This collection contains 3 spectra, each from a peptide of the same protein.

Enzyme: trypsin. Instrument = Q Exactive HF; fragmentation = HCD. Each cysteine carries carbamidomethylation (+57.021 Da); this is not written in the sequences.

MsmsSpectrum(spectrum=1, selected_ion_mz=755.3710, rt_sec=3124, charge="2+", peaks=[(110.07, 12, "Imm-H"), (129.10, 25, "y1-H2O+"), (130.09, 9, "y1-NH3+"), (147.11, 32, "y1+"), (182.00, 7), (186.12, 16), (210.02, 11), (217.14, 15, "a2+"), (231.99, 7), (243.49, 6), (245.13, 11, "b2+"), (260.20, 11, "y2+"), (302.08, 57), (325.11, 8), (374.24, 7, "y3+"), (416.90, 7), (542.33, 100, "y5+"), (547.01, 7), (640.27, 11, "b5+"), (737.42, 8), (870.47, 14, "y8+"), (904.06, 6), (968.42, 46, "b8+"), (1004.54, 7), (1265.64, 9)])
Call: MLEEHNVDPANLK
Conf.: firm

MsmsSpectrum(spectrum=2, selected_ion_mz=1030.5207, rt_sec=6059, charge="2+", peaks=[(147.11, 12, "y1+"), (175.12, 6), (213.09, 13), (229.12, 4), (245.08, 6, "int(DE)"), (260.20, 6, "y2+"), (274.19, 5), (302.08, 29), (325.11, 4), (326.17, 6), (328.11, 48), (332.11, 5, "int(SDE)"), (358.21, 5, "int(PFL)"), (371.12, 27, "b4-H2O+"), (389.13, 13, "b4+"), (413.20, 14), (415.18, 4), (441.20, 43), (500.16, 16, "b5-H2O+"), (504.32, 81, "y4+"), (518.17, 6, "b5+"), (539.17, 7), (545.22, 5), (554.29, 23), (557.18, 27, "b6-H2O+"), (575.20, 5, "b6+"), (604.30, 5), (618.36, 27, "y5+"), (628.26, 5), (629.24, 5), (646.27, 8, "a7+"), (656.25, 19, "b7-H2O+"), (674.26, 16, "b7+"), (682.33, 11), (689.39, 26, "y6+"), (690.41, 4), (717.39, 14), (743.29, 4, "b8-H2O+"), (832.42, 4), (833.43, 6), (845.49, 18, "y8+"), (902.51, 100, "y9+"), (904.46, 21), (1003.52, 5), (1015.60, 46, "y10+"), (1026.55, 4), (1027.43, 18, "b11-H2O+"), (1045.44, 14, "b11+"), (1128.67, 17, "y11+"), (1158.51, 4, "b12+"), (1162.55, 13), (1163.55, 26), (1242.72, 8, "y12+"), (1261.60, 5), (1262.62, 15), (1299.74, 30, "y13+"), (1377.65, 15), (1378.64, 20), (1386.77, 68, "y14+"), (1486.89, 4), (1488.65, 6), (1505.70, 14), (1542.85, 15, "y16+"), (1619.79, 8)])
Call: EGSDEGVSGNLIGGVANPFLK
Conf.: firm

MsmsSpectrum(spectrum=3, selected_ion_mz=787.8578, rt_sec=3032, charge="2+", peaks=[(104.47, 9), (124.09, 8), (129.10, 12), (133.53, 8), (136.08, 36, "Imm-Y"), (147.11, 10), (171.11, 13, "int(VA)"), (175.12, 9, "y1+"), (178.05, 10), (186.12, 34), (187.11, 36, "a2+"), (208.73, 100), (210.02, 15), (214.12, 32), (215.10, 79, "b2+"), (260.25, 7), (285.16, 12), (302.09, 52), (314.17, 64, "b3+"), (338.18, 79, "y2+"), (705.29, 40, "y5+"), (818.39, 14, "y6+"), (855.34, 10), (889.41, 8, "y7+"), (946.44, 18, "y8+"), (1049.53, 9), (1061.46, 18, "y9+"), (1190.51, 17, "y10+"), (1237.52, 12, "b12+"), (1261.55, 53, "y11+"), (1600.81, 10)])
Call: DVVAEDGAIHDDYR
Conf.: firm

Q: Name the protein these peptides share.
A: 6-phospho-beta-glucosidase (BSQ49_04165, A0A3Q8CLN6, Liquorilactobacillus hordei).

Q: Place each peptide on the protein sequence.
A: MLEEHNVDPANLK (287-299), EGSDEGVSGNLIGGVANPFLK (331-351), DVVAEDGAIHDDYR (390-403).

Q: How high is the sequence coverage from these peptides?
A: 10% coverage, from 48 of 484 residues.